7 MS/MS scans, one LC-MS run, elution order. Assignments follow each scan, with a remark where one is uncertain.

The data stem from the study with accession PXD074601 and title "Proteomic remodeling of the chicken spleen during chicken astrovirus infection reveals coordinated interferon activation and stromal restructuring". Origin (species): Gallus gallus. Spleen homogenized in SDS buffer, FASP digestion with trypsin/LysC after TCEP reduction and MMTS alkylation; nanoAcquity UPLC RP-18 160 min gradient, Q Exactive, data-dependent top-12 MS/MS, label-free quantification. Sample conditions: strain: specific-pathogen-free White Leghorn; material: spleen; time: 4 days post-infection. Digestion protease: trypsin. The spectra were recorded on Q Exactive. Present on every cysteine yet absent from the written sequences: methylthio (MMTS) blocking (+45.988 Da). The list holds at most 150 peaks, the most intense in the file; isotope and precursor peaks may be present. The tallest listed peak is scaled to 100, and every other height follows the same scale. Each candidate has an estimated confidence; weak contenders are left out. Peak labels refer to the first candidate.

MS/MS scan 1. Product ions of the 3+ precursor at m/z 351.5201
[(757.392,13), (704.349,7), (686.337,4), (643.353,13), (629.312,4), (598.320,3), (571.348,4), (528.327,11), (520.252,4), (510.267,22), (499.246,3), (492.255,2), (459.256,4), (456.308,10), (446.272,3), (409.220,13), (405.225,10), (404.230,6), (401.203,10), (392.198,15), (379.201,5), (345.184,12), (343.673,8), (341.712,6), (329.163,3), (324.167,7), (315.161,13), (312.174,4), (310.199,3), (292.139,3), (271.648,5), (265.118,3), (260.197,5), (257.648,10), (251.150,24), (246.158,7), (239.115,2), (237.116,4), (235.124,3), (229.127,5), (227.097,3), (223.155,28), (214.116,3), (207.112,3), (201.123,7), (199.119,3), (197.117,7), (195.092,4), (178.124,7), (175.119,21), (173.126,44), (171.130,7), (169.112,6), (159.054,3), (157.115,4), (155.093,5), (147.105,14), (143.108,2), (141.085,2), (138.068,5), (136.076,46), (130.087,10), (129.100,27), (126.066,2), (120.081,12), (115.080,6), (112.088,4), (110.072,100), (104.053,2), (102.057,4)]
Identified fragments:
mz,ion
110.072,Imm-H
112.088,Imm-R-NH3
136.076,Imm-Y
175.119,y1
223.155,a2
229.127,y2-NH3
239.115,internal HT
246.158,y2
251.150,b2
265.118,internal TY
271.648,b5²⁺
292.139,internal PGH
315.161,y5-H2O²⁺
324.167,y5²⁺
343.673,y6-H2O²⁺
345.184,precursor-H2O³⁺
401.203,y7²⁺
405.225,b4
409.220,y3
492.255,y4-H2O
510.267,y4
629.312,y5-H2O
686.337,y6-H2O
704.349,y6
Candidate peptides: {"HLPGHTYAR picked at isotope +1": "99%"}
Modifications: none; Calculated mass: 1050.5359 Da

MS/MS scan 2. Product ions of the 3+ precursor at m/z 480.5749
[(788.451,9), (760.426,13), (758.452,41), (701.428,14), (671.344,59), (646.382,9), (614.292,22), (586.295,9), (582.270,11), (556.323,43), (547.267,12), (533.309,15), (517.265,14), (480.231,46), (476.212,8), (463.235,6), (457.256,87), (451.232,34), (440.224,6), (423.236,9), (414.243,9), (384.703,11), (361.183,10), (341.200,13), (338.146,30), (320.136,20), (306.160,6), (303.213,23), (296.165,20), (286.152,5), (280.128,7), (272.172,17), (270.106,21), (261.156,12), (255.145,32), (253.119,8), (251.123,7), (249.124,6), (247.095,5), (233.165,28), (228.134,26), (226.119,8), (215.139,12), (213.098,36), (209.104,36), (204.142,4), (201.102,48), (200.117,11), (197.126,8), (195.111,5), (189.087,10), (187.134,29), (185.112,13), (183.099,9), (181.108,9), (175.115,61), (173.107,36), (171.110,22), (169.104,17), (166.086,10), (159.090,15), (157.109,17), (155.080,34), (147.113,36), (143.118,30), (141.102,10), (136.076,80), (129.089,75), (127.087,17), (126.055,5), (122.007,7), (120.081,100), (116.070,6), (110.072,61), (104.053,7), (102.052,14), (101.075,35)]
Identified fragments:
mz,ion
110.072,Imm-H
136.076,Imm-Y
157.109,y1-H2O
181.108,a2
209.104,b2
226.119,b4²⁺
255.145,y2-NH3
272.172,y2
320.136,b3-H2O
338.146,b3
384.703,y7²⁺
423.236,a4
440.224,y4-NH3
451.232,b4
457.256,y4
556.323,y5
586.295,a5
614.292,b5
671.344,y6
Candidate peptides: {"HAELYGPDVGQPR picked at isotope +1": "99%"}
Modifications: none; Calculated mass: 1437.7001 Da

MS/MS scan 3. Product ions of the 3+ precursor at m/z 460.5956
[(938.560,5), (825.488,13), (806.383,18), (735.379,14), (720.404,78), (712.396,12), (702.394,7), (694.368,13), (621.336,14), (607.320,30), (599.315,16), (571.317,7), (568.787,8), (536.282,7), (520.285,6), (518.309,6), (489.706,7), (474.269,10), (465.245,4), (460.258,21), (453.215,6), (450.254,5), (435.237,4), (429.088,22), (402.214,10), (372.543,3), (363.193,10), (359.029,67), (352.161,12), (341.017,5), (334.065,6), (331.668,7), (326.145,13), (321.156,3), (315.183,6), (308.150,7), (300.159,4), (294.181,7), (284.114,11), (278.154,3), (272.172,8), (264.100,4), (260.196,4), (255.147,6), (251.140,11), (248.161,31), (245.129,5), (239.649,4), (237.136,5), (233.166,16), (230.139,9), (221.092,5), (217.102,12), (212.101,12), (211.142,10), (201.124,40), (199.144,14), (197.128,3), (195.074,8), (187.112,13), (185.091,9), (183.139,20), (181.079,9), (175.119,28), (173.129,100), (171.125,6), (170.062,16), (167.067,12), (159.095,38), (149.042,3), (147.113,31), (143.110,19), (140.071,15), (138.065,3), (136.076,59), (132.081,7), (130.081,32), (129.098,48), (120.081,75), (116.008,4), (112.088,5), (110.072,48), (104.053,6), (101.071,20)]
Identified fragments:
mz,ion
101.071,a1
110.072,Imm-H
147.113,y1
212.101,b2-H2O
248.161,y2
300.159,y5²⁺
326.145,b3-H2O
363.193,y3
450.254,b8-H2O²⁺
460.258,precursor³⁺
518.309,y9²⁺
536.282,b5-H2O
599.315,y5
712.396,y6
825.488,y7
938.560,y8
Candidate peptides: {"QTNPLLIHVDTK picked at isotope +1": "99%"}
Modifications: none; Calculated mass: 1377.7616 Da

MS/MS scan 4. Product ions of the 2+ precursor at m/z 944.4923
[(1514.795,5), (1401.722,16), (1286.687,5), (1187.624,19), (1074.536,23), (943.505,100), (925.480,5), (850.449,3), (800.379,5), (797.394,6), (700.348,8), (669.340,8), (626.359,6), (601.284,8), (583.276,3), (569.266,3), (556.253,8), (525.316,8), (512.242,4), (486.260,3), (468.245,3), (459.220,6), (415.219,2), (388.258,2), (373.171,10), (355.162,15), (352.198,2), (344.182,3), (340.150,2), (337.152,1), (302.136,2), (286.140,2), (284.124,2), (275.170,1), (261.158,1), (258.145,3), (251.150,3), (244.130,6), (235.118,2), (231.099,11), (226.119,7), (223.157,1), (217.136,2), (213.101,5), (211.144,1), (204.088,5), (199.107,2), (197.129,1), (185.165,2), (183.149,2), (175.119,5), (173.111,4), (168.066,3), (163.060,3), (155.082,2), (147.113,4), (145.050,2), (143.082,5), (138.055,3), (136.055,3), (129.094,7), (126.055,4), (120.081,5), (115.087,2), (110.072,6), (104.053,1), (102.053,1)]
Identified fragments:
mz,ion
104.053,Imm-M
110.072,Imm-H
115.087,a2
143.082,b2
147.113,y1
155.082,internal PG
223.157,internal HL-CO
226.119,b3-H2O
231.099,internal TE
244.130,b3
251.150,internal HL
258.145,y2-NH3
275.170,y2
284.124,internal ATE-H2O
302.136,internal ATE
344.182,internal TEI
352.198,internal THL
355.162,b4-H2O
373.171,b4
388.258,y3
415.219,internal ATEI
468.245,b5-H2O
486.260,b5
525.316,y4
556.253,internal PGYTH
583.276,b6-H2O
601.284,b6
626.359,y5
669.340,internal PGYTHL
700.348,b7
925.480,y8-H2O
1074.536,y9
1187.624,y10
1286.687,y11
1401.722,y12
1514.795,y13
Candidate peptides: {"AATEIDVIMPGYTHLQK picked at isotope +1": "99%"}
Modifications: none; Calculated mass: 1885.9608 Da

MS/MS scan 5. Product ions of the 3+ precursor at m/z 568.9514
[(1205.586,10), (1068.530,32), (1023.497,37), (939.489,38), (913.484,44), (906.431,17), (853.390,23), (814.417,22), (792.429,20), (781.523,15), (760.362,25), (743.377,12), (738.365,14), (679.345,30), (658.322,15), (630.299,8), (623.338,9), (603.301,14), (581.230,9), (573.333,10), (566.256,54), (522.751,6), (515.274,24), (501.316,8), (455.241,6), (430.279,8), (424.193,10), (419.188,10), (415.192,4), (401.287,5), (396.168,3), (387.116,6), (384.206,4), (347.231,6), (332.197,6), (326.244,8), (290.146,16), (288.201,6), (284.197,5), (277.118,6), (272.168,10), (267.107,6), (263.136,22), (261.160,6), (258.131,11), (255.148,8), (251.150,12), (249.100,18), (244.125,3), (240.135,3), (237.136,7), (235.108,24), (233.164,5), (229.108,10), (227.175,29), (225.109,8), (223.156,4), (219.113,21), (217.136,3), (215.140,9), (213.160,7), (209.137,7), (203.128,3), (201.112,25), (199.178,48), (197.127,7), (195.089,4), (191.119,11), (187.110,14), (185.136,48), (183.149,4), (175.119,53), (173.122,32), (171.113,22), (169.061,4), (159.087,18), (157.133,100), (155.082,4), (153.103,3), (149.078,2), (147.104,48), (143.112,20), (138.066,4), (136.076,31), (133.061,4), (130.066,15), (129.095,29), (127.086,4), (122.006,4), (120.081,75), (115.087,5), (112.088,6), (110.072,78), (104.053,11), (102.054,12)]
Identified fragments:
mz,ion
102.054,Imm-E
110.072,Imm-H
112.088,Imm-R-NH3
120.081,Imm-F
157.133,a2
175.119,y1
290.146,y2
419.188,y3
566.256,y4
603.301,y9²⁺
658.322,y10-H2O²⁺
679.345,y5
760.362,y12²⁺
792.429,y6
939.489,y7
1068.530,y8
1205.586,y9
Candidate peptides: {"ALADQHEFLIFEDR picked at isotope +1": "99%"}
Modifications: none; Calculated mass: 1702.8315 Da

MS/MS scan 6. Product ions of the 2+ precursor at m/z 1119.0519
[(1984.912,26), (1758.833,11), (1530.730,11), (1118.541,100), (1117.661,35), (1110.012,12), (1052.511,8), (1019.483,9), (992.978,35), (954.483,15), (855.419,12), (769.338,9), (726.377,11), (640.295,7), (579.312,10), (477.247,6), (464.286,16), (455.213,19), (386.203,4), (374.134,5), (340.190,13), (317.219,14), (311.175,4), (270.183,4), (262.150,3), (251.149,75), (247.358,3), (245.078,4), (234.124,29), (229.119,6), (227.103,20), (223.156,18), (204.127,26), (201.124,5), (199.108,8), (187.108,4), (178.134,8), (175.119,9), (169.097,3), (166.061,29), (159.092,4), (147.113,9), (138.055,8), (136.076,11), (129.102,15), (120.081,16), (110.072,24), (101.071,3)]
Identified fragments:
mz,ion
101.071,Imm-Q
110.072,Imm-H
120.081,Imm-F
129.102,y1-H2O
136.076,Imm-Y
147.113,y1
187.108,y2-NH3
199.108,internal PE-CO
201.124,internal LD-CO
223.156,a2
227.103,internal PE
229.119,internal LD
251.149,b2
317.219,y3
455.213,internal PELD
464.286,y4
477.247,b4
579.312,y5
640.295,internal PELDGQ
726.377,y6
855.419,y7
954.483,y8
992.978,y17²⁺
1019.483,b9
1052.511,y18-H2O²⁺
1530.730,y13
1758.833,y15
1984.912,y17
Candidate peptides: {"LHPELDGQEYVVEFDFLGK picked at isotope +2": "99%"}
Modifications: none; Calculated mass: 2234.0895 Da

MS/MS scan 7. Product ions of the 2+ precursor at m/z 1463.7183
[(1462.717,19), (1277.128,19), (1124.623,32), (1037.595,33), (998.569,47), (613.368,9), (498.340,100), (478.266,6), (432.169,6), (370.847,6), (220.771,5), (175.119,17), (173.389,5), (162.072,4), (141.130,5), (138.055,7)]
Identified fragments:
mz,ion
175.119,y1
498.340,y4
613.368,y5
1037.595,y9
1124.623,y10
1277.128,y24²⁺
1462.717,precursor²⁺
Candidate peptides: {"GSLNPEGMGASDQNVETLSPVDIDPLIR picked at isotope +2": "50%", "GSLN(+0.98)PEGMGASDQNVETLSPVDIDPLIR picked at isotope +1": "10%"}
A deamidated peptide is hard to tell from a heavier isotope of the unmodified one.